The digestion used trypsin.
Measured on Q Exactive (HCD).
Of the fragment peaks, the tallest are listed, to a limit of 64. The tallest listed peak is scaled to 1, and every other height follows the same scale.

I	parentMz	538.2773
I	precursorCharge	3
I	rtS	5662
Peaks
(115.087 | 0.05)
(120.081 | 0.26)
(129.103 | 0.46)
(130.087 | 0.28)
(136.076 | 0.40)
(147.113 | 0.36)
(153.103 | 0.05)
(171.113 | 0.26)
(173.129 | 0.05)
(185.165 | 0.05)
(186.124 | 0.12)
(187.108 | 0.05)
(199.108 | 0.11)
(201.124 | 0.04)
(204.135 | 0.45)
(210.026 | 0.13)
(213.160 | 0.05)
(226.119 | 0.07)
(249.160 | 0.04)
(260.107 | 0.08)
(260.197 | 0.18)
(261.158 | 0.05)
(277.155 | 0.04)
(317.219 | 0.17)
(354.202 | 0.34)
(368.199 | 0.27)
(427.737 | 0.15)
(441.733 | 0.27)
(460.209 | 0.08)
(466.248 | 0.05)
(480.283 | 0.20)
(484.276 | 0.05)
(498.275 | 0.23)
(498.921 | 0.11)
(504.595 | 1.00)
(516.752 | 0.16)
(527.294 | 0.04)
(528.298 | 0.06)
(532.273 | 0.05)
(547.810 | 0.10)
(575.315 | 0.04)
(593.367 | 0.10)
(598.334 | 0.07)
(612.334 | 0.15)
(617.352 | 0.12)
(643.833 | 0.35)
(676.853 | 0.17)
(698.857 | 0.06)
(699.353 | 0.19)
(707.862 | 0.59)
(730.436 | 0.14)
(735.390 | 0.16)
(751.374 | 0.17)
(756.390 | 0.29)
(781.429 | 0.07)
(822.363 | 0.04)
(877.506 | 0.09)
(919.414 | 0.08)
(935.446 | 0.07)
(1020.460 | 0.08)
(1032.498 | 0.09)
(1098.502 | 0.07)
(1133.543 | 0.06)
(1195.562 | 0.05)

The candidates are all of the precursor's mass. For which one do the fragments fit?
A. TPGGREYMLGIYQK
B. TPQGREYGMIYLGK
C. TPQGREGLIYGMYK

B
Series b and y, matched ions: 4 for A, 12 for B and 5 for C.

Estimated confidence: confident
Peak annotations: y1-H2O at 129.103 | y1-NH3 at 130.087 | immonium Y at 136.076 | y1 at 147.113 | a2 at 171.113 | y2-H2O at 186.124 | y2-NH3 at 187.108 | b2 at 199.108 | y2 at 204.135 | y3 at 317.219 | y4 at 480.283 | y13^3 at 504.595 | parent-H2O^3 at 532.273 | y5 at 593.367 | y11^2 at 643.833 | y12-H2O^2 at 698.857 | y12-NH3^2 at 699.353 | y12^2 at 707.862 | y13^2 at 756.390 | y7 at 781.429 | b9 at 1020.460 | b10 at 1133.543
Likely interfering peptide: IQREAHFLVEELK (3+), giving y2 at 260.197 | b4 at 527.294 | b5 at 598.334 | y5 at 617.352 | y6 at 730.436 | b6 at 735.390 | y7 at 877.506